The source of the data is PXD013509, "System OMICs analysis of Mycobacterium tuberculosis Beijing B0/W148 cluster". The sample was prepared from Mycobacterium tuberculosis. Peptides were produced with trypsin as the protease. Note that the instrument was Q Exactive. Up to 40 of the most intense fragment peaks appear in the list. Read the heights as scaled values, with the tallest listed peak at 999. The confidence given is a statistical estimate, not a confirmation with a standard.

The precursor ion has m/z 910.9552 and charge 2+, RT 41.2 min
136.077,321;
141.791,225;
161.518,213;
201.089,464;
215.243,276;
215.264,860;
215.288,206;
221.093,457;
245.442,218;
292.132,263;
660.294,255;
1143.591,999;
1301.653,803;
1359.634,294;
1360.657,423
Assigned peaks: {"y11+": 1143.591, "y13+": 1301.653, "b2+": 221.093, "b3+": 292.132, "b7-H2O+": 660.294, "int. AE": 201.089, "imm Y": 136.077}
Peptide call: GYAEVGTPEIATEAGVTR
Match probability: 0.60
Observed mass: 1819.896 Da